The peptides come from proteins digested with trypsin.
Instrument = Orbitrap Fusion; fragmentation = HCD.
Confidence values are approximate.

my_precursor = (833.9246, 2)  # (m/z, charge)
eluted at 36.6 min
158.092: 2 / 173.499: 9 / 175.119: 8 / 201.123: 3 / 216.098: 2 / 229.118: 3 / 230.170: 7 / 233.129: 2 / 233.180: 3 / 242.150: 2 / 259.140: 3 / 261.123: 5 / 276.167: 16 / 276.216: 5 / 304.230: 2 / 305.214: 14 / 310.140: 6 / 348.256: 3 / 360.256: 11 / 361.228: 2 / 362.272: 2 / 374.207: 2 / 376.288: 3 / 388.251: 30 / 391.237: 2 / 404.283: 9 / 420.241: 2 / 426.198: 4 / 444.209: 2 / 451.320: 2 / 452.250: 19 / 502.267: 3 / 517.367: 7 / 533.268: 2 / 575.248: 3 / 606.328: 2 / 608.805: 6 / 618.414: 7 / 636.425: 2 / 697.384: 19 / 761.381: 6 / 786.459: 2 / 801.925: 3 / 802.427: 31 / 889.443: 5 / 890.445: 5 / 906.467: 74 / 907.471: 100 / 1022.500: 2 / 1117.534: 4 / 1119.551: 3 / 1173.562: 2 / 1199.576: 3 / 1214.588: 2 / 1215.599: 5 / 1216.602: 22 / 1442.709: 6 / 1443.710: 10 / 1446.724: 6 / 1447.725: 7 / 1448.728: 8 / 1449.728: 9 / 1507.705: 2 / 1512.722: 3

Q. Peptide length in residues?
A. Peptide length = 11 residues.

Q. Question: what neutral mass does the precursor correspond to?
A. It comes to 1665.835 Da, via (m/z − 1.00728) × 2.

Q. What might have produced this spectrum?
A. (tmtpro)-M(ox)PPDPYLQETR - very strong, 99%

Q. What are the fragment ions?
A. 175.12 is y1 +R, 276.17 is y2 +T, 533.27 is y4 +QE, 906.47 is y7 +PYL, 1215.60 is y10 +PPD, 452.25 is b1 +(tmtpro)-M(ox), 761.38 is b4 +PPD, 158.09 is y1-NH3, 259.14 is y2-NH3, 889.44 is y7-NH3, 697.38 is b4-CH4SO, 801.93 is parent-CH4SO 2+, 310.14 is PPD internal, 374.21 is PYL internal, 502.27 is PYLQ internal, 305.21 is cleaved tag, 890.45 is y7-NH3 isotope

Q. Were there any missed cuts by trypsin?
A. No missed sites.

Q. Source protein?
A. Proline-rich transmembrane protein 1 (Prrt1, Q6MG82), residues 107 to 117.